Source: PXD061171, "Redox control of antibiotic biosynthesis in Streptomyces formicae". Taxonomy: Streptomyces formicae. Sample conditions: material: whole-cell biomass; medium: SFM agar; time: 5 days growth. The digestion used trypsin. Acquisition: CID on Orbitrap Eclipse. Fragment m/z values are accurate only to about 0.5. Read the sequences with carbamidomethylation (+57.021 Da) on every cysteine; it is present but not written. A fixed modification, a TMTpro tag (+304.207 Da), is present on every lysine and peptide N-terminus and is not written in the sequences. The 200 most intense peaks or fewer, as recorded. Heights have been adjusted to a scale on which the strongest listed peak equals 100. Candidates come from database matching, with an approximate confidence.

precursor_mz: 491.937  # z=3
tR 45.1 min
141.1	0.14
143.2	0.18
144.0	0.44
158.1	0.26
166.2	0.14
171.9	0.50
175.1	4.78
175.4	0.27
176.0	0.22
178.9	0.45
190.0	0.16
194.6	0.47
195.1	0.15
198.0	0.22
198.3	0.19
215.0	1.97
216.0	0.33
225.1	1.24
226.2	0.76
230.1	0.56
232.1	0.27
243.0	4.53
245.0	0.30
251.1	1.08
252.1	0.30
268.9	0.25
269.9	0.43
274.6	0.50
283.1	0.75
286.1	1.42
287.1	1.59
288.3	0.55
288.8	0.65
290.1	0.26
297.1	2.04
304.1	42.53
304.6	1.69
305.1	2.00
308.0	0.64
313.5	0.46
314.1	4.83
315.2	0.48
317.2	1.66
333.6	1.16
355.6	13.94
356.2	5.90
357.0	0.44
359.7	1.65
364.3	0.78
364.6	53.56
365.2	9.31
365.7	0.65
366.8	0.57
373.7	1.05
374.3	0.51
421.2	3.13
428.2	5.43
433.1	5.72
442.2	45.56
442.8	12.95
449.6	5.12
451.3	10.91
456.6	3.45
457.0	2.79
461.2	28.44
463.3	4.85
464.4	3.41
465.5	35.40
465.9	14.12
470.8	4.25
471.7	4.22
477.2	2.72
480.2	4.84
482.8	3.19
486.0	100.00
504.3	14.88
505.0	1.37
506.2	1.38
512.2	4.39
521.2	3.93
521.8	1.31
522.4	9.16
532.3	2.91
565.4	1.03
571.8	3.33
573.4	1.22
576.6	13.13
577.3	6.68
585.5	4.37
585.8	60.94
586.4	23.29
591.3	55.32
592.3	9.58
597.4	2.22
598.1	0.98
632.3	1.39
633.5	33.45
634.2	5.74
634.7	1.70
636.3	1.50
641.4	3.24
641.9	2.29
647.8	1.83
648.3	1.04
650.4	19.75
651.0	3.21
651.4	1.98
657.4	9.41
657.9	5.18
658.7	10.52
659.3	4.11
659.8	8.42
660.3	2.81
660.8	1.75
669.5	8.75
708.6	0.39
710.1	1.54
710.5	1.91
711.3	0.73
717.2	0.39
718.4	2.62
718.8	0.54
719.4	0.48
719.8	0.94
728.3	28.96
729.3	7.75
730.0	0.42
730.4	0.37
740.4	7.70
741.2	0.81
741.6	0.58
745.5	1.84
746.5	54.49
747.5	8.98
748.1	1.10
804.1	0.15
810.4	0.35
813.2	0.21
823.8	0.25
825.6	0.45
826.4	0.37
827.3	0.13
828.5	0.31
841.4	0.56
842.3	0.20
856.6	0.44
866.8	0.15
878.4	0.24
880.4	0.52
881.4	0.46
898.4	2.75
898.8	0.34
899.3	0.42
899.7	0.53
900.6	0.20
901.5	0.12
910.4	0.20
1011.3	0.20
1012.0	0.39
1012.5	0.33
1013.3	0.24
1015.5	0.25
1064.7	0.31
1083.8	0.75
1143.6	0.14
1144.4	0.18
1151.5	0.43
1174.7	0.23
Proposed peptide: SALGIHSAEER, probability 99%
Monoisotopic mass: 1472.7908 Da
Explained intensity: 50%
Bond coverage: 9 of 10
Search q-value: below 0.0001
Assignments:
y1	175.1
y2	304.1
y6-H2O^2+ or y10-H2O^3+	355.6
y6^2+	364.6
y7^2+	421.2
y3	433.1
b6^2+	442.2
b2	463.3
y4	504.3
b8^2+	521.2
b9^2+	585.8
y5	591.3
y5 iso1	592.3
b4	633.5
b10-H2O^2+	641.4
b10^2+	650.4
y6	728.3
y6 iso1	729.3
b5	746.5
b5 iso1	747.5
y8	898.4